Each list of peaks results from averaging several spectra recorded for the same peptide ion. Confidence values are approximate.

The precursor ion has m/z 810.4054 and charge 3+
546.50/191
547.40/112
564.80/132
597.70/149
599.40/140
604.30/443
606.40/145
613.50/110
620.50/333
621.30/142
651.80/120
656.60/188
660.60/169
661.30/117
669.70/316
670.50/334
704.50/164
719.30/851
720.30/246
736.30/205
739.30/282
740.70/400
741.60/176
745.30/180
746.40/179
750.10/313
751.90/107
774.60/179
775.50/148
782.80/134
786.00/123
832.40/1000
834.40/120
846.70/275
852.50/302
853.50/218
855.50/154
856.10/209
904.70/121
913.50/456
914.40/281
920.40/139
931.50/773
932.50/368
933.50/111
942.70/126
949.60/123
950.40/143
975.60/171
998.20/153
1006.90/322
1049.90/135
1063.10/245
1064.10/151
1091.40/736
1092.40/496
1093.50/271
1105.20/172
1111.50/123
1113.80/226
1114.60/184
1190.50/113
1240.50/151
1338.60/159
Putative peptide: YPDHLIIGSDQVC[Carbamidomethyl]VLDGEITGK [0.99]
Modifications: carbamidomethylation on C13; Monoisotopic mass: 2428.1944 Da; Intensity explained: 54%; Bonds covered: 12 of 21; From protein: 7-methyl-GTP pyrophosphatase (yceF, P0A729); Protein's organism: Escherichia coli; Stretches of unproven order: Y1-I6, G8-D10, G17-E18, G21-K22
Fragment annotation: y6 (604.30); b11^2 (620.50); b12^2 (669.70); y7 (719.30); y7 13C (720.30); b6 (739.30); b13^2 (750.10); y8 (832.40); b7-H2O (834.40); b7 (852.50); b15^2 (856.10); b16^2 (913.50); y9 (931.50); y9 13C (932.50); b18^2 (1006.90); b19^2 (1063.10); y10 (1091.40); y10 13C (1092.40); b10 (1111.50); b20^2 (1113.80); y11 (1190.50); b12 (1338.60)

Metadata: Taxonomy: Escherichia coli. Ion dissociation was performed by CID. Low-resolution MS/MS; allow 0.5 m/z on fragment masses.